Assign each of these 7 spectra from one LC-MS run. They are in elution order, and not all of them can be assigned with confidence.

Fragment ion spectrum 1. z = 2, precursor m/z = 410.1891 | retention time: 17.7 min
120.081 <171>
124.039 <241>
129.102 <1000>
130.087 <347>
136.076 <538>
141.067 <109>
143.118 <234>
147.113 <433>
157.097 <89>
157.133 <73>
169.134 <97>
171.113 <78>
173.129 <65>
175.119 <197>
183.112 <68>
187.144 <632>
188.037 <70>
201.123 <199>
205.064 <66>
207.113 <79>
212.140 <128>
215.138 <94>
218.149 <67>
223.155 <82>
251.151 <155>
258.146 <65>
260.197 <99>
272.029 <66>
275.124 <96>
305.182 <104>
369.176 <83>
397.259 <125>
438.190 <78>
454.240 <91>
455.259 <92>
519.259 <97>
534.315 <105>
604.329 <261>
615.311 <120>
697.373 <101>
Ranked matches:
1. GM(ox)YFSAK | secure, 98%
Modifications: oxidation on M2
Matched intensity: 46%
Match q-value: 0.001
Order taken from the database: G1-M2, Y3-F4
Peak assignments: 120.081: Imm-F; 129.102: y1-18; 130.087: y1-17; 136.076: Imm-Y; 141.067: b2-64; 147.113: y1; 201.123: y2-17; 205.064: b2; 218.149: y2; 305.182: y3; 615.311: y5

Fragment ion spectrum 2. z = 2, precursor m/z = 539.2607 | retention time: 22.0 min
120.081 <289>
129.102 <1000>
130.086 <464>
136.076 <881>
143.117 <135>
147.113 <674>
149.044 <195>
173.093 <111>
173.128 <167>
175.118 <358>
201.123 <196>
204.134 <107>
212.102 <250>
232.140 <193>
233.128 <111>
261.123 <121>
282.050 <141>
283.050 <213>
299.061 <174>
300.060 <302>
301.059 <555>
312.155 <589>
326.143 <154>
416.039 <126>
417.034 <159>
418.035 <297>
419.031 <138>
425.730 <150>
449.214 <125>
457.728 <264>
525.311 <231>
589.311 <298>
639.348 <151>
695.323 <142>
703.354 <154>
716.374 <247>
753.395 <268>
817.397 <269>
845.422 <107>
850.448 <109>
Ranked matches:
1. YPNNPM(ox)LGR | secure, 99%
Modifications: oxidation on M6
Matched intensity: 35%
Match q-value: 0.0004
Order taken from the database: P5-L7
Peak assignments: 136.076: Imm-Y; 175.118: y1; 232.140: y2; 233.128: a2; 261.123: b2; 326.143: internal PNN; 425.730: y8-64^2; 449.214: y8-17^2; 457.728: y8^2; 525.311: y5-64; 589.311: y5; 703.354: y6; 753.395: y7-64; 817.397: y7; 850.448: y8-64

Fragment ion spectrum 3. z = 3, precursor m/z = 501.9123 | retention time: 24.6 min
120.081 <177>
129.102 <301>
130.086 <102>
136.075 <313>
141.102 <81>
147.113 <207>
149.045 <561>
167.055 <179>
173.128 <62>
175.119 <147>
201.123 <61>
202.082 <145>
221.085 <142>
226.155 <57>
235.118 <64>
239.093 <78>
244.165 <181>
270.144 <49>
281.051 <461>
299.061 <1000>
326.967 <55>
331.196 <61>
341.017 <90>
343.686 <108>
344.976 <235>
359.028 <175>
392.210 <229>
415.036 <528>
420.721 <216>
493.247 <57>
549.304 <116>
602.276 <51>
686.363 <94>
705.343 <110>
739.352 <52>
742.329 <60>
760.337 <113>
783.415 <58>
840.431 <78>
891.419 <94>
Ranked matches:
1. SNVTSVINM(ox)EHTR | uncertain, 60%
Peak assignments: 175.119: y1; 202.082: b2; 739.352: y6-64

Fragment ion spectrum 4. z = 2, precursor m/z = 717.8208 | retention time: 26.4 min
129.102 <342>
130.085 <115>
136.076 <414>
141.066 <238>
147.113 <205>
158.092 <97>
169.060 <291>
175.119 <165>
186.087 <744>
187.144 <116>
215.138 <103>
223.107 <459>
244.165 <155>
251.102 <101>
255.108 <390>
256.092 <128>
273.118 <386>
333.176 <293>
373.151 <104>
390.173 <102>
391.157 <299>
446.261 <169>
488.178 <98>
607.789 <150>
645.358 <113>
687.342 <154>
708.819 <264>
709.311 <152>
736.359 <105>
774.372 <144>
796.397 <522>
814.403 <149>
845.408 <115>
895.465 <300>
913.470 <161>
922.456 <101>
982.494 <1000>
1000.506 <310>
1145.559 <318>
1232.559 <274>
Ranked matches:
1. GQEM(ox)QASPWDAAK | probable, 90%
Modifications: oxidation on M4
Matched intensity: 28%
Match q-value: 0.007
Order taken from the database: G1-Q2, E3-Q5, P8-A12
Peak assignments: 129.102: y1-18; 130.085: y1-17; 147.113: y1; 158.092: a2; 169.060: b2-17; 186.087: b2; 373.151: internal WDA; 687.342: y6; 708.819: parent-18^2; 709.311: parent-17^2; 774.372: y7; 845.408: y8

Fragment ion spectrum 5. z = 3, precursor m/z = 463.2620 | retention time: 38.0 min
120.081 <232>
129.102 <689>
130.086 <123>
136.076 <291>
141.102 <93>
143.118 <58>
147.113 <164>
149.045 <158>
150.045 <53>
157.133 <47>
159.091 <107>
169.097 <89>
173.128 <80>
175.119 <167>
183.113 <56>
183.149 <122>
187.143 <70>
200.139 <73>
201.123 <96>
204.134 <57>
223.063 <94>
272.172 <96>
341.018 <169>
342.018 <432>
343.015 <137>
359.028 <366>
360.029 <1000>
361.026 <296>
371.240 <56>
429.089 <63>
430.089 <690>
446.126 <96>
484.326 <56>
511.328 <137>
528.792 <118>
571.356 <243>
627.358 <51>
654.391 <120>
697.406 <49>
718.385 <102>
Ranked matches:
1. YKPAPIM(ox)SLVPR | probable, 90%
Modifications: oxidation on M7
Matched intensity: 16%
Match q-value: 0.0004
Order taken from the database: Y1-I6
Peak assignments: 136.076: Imm-Y; 175.119: y1; 272.172: y2; 371.240: y3; 484.326: y4; 571.356: y5; 654.391: y6-64; 718.385: y6

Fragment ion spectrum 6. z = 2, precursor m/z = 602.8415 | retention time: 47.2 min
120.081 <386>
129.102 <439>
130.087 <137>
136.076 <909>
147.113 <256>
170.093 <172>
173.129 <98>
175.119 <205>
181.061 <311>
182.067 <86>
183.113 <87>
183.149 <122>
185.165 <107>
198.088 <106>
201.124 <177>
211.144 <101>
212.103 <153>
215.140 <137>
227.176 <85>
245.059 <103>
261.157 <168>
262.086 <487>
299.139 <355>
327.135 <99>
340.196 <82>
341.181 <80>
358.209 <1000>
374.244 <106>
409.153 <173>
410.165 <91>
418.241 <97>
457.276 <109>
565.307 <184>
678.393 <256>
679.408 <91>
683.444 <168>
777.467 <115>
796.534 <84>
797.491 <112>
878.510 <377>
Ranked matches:
1. NM(ox)FIILVPNK | secure, 99%
Modifications: oxidation on M2
Matched intensity: 46%
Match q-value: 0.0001
Order taken from the database: N1-M2
Peak assignments: 120.081: Imm-F; 129.102: y1-18; 130.087: y1-17; 147.113: y1; 198.088: b2-64; 245.059: b2-17; 261.157: y2; 262.086: b2; 340.196: y3-18; 341.181: y3-17; 358.209: y3; 374.244: internal FII; 409.153: b3; 457.276: y4; 683.444: y6; 796.534: y7

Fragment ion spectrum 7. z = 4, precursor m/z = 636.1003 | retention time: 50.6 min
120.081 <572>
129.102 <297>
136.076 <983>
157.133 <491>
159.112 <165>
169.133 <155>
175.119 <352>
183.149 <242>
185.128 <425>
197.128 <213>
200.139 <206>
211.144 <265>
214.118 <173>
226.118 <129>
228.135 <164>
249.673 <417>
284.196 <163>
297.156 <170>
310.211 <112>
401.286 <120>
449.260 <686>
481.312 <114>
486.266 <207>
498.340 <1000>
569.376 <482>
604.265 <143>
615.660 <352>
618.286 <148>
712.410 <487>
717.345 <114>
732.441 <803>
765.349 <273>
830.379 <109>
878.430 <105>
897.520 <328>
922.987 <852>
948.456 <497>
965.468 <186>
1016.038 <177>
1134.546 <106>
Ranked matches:
1. ALVNLSVPFSFRPTDPSVKPVDR | probable, 90%
Modifications: none
Matched intensity: 35%
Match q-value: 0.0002
Order taken from the database: A1-L2, N4-L5, S6-V7, P8-D15, P16-K19, P20-D22
Peak assignments: 120.081: Imm-F; 157.133: a2; 175.119: y1; 185.128: b2; 284.196: b3; 449.260: y8^2; 486.266: y4; 615.660: y16^3; 897.520: y8; 922.987: y16^2; 1016.038: y18^2

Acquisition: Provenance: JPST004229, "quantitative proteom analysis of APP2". The biological material was derived from Arabidopsis thaliana. The study examines how Rubisco large subunit (RbcL) in Arabidopsis is processed at its N-terminus by chloroplast aminopeptidases (MetAP1C, AMPP2) and the acetyltransferase GNAT7. It asks how disrupting this pathway affects Rubisco assembly, stimulation and stability. This dataset is a quantitative proteome analysis related to AMPP2. Digested with trypsin. Precursors were fragmented using HCD; instrument: Orbitrap Exploris 480.